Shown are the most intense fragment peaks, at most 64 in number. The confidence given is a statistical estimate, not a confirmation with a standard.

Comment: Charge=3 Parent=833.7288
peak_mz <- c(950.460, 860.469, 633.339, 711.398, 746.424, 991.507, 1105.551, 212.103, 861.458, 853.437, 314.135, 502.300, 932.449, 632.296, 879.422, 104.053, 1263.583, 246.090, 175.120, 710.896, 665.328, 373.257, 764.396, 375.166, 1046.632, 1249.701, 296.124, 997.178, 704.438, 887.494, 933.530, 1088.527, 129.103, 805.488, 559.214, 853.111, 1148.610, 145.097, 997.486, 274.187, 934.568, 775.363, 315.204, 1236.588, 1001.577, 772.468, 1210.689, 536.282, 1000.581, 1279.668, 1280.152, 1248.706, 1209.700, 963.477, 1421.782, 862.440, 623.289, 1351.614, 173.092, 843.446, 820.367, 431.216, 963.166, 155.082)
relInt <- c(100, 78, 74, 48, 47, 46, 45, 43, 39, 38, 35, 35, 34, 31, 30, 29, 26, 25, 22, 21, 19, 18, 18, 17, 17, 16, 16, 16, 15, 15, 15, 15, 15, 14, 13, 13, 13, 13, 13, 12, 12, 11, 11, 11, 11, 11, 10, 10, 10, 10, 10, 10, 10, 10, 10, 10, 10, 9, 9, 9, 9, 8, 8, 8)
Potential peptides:
* EGVLHEVDAPTDMNMNLMEVVR, probability 0.99
Modifications: none | Formula: C104H171N29O36S3 | Monoisotopic mass: 2498.1604 Da | Share of listed intensity explained: 59% | Bond coverage: 16 of 21 | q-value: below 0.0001 | Protein match: Ferredoxin (Celly_0878, F0RD23) | Protein's organism: Cellulophaga lytica | Precursor neutral mass: 2498.165 Da
Peak identities: 175.120 is y1+, 274.187 is y2+, 373.257 is y3+, 502.300 is y4+, 633.339 is y5+, 746.424 is y6+, 860.469 is y7+, 991.507 is y8+, 1105.551 is y9+, 1236.588 is y10+, 1351.614 is y11+, 775.363 is y13++, 536.282 is b5+, 665.328 is b6+, 764.396 is b7+, 879.422 is b8+, 950.460 is b9+, 1263.583 is b12+, 632.296 is b12++, 820.367 is b15++, 843.446 is y7-NH3+, 1088.527 is y9-NH3+, 932.449 is b9-H2O+, 623.289 is b12-H2O++, 246.090 is int. MN, 296.124 is int. PTD-H2O, 314.135 is int. PTD, 104.053 is imm(M)

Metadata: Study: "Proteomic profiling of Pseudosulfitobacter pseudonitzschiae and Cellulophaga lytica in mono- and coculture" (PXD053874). The study covers Cellulophaga lytica and Pseudosulfitobacter pseudonitzschiae. The digesting enzyme was trypsin. Note that the data were acquired on Orbitrap Exploris 480 with HCD fragmentation.